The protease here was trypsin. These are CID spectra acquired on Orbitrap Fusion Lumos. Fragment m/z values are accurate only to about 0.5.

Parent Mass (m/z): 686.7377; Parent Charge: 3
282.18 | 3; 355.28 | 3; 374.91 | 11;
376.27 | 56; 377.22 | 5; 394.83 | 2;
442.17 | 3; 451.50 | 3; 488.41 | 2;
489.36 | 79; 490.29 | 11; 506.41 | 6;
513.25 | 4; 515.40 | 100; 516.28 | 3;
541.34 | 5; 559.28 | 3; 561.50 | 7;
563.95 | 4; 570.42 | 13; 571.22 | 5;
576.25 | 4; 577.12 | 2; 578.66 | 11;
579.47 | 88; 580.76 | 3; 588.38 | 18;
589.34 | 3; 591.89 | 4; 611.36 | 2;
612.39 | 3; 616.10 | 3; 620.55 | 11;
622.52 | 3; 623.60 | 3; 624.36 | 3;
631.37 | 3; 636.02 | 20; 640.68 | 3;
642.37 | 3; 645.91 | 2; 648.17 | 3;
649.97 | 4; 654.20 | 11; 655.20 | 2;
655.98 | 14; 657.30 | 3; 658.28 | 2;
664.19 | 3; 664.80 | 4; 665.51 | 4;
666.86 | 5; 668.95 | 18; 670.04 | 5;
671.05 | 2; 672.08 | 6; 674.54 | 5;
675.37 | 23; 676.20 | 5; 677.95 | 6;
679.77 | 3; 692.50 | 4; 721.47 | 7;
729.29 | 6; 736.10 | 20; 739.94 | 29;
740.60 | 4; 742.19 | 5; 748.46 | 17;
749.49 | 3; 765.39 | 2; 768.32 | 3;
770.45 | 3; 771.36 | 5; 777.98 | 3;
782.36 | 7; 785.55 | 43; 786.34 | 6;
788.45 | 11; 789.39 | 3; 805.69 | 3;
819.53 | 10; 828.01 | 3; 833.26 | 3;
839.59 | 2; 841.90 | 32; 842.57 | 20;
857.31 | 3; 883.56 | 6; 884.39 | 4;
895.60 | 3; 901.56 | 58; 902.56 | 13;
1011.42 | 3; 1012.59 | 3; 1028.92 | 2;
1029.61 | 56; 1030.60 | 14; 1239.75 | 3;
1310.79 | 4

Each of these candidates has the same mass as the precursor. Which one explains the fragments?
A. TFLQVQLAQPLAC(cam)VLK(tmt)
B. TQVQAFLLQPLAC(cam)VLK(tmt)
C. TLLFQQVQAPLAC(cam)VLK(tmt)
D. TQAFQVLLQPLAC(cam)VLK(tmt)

D, which is TQAFQVLLQPLAC(cam)VLK(tmt). Series b and y, matched ions: 15 for A, 16 for B, 11 for C and 19 for D.

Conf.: almost certain
Fragment matches:
515.40	b9^2
579.47	y8^2
489.36	y2
901.56	b8
1029.61	y7 or b9
376.27	y1
785.55	b14^2
841.90	b15^2
675.37	b6
636.02	y9^2
736.10	b13^2
588.38	y3
748.46	y4
655.98	b12^2
570.42	y3-18
902.56	b8 iso1
620.55	b11^2
788.45	b7
374.91	y4^2
490.29	y2 iso1
819.53	y5
676.20	b6 iso1
571.22	y3-18 iso1
377.22	y1 iso1
692.50	y10^2
1310.79	b12
576.25	b5
789.39	b7 iso1
559.28	b5-17
1239.75	b11
770.45	b7-18
749.49	y4 iso1
657.30	b6-18
589.34	y3 iso1